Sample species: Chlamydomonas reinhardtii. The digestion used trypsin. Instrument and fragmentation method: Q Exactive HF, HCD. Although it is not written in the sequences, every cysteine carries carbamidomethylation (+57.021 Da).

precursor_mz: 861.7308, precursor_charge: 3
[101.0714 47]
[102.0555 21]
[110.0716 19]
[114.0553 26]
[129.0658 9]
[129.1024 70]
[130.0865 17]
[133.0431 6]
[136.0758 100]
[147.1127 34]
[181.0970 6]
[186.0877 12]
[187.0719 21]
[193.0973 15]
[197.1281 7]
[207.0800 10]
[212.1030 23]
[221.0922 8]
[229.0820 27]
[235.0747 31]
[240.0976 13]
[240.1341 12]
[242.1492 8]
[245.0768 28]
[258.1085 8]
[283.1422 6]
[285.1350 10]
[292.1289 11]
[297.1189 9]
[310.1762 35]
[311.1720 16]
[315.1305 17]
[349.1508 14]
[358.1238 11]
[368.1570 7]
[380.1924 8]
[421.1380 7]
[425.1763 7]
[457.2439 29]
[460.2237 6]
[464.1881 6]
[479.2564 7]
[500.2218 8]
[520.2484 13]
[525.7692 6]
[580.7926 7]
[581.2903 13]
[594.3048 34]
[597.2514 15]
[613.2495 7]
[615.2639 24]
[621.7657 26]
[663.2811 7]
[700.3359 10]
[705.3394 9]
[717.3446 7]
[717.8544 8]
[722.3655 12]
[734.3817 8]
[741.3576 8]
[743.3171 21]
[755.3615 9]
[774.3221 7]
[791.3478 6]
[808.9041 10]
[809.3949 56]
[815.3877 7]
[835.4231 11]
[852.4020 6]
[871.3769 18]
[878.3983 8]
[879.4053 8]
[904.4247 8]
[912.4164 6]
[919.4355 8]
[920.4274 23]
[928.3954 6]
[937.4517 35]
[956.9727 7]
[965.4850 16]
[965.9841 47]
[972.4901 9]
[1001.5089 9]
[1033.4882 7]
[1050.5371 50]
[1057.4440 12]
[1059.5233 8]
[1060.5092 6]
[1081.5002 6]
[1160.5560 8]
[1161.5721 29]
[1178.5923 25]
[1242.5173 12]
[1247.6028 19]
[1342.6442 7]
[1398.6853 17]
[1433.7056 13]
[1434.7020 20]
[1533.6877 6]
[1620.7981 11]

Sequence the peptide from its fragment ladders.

Taking the precursor at m/z 861.7308 with its charge of 3+, we get a neutral mass of 2582.171 Da.

The y-ion series, read from the C-terminus, with a start of 19.018 (water plus a proton):
y1 147.1127: +128.0949 = K
y2 310.1762: +163.0635 = Y
y3 457.2439: +147.0677 = F
y4 594.3048: +137.0609 = H
y5 722.3655: +128.0607 = Q
y6 809.3949: +87.0294 = S
y7 937.4517: +128.0568 = Q
y8 1050.5371: +113.0854 = L/I
y9 1178.5923: +128.0552 = Q
y11 1398.6853: +220.0930 = perhaps G + Y (order unknown)
Intact peptide (MH+) less the final y ion: 1184.49 = a gap of unknown composition

From a start of one proton (1.007), the b ions read from the N-terminal end:
b1 114.0553: +113.0480 = A with the terminal +42.01
b2 229.0820: +115.0267 = D
b3 358.1238: +129.0418 = E
b5 615.2639: +257.1401 = perhaps E + K, or R + T (order unknown)
b6 743.3171: +128.0532 = Q
b7 871.3769: +128.0598 = Q
b8 928.3954: +57.0185 = G
b9 1057.4440: +129.0486 = E
b11 1242.5173: +185.0733 = perhaps A + N, or G + Q (order unknown)

The complement of y 1398.6853 lies 128.06 from b 1057.4440: Q
The complement of y 1398.6853 lies 57.02 from b 1242.5173: G
The complement of y 1178.5923 lies 163.08 from b 1242.5173: Y

Partial sequence: (+42.01)-ADE(257.1401 Da)QQGEQGYQLQSQHFYK. I and L are not distinguished.

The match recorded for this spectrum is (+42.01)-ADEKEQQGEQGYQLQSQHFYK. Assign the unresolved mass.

The gap of 257.1401 is KE, calculated 257.138.
The peptide's calculated mass is 2582.167 Da.

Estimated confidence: near certain
Fragment ions: 147.11 -> y1; 310.18 -> y2; 457.24 -> y3; 594.30 -> y4; 722.37 -> y5; 809.39 -> y6; 937.45 -> y7; 1050.54 -> y8; 525.77 -> y8^2; 1178.59 -> y9; 1398.69 -> y11; 114.06 -> b1; 229.08 -> b2; 358.12 -> b3; 615.26 -> b5; 743.32 -> b6; 871.38 -> b7; 928.40 -> b8; 1057.44 -> b9; 1242.52 -> b11; 621.77 -> b11^2; 129.10 -> y1-H2O; 130.09 -> y1-NH3; 705.34 -> y5-NH3; 919.44 -> y7-H2O; 920.43 -> y7-NH3; 460.22 -> y7-H2O^2; 1161.57 -> y9-NH3; 580.79 -> y9-H2O^2; 581.29 -> y9-NH3^2; 755.36 -> y12-NH3^2; 912.42 -> y15-NH3^2; 597.25 -> b5-H2O; 613.25 -> b11-NH3^2; 186.09 -> internal-QG; 187.07 -> internal-GE; 193.10 -> internal-GY-CO; 221.09 -> internal-GY; 240.10 -> internal-EQ-H2O; 242.15 -> internal-QL; 245.08 -> internal-DE; 258.11 -> internal-EQ; 285.14 -> internal-HF; 292.13 -> internal-YQ; 297.12 -> internal-QGE-H2O; 315.13 -> internal-QGE; 349.15 -> internal-QGY; 500.22 -> internal-SQHF; 101.07 -> imm. Q; 102.06 -> imm. E; 110.07 -> imm. H; 136.08 -> imm. Y
Probable co-eluting peptide: M(+15.99)SGECAPNVSVSVSTSHTTISGGGSR (3+), giving 235.07 -> b2; 421.14 -> b4; 520.25 -> y6; 734.38 -> y8; 835.42 -> y9; 972.49 -> y10; 1059.52 -> y11; 1247.60 -> y13; 1433.71 -> y15